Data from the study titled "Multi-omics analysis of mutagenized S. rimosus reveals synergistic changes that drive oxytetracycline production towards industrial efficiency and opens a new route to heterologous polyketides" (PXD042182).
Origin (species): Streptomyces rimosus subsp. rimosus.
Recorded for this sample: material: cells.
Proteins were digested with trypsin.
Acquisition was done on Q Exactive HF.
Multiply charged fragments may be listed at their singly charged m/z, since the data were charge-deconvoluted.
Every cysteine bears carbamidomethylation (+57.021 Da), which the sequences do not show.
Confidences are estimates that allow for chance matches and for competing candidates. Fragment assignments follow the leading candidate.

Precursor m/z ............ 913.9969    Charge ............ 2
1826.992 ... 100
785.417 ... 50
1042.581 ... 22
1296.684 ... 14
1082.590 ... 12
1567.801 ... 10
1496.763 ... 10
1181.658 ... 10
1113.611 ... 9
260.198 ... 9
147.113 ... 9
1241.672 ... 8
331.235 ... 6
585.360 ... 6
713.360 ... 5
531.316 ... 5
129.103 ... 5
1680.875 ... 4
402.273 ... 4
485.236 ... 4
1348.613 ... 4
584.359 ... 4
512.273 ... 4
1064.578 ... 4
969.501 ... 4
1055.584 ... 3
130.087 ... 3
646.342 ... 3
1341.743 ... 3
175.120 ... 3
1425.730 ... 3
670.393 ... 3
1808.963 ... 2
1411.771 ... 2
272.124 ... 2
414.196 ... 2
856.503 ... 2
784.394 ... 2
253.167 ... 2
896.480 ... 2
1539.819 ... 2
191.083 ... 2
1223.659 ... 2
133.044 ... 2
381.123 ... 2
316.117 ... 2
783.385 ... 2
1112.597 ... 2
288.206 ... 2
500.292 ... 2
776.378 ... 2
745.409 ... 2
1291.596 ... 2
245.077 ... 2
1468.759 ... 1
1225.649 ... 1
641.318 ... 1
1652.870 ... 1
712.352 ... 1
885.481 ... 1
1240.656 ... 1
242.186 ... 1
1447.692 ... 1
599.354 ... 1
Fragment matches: 147.113 = y1; 260.198 = y2; 331.235 = y3; 402.273 = y4; 531.316 = y5; 646.342 = y6; 745.409 = y7; 1042.581 = y10; 599.354 = b5; 670.393 = b6; 785.417 = b7; 969.501 = b9; 1082.590 = b10; 1181.658 = b11; 1296.684 = b12; 1425.730 = b13; 713.360 = b13++; 1496.763 = b14; 1567.801 = b15; 1680.875 = b16; 129.103 = y1-H2O; 130.087 = y1-NH3; 242.186 = y2-H2O; 253.167 = b2-NH3; 1064.578 = b10-H2O; 1468.759 = a14; 1826.992 = precursor; 245.077 = internal DE; 272.124 = internal EAA; 316.117 = internal DEA; 512.273 = internal PSLVD; 641.318 = internal PSLVDE
Likeliest peptide: LRTEVADPSLVDEAALK [very high]
Molecular formula: C79H135N21O28 | Precursor mass error: +0.4 ppm | Matched intensity: 78% | Cleavages seen: 11 of 16 | Protein's organism: Streptomyces rimosus | Neutral mass: 1825.979 Da | Residues the ladder does not order: L1-V5, P8-S9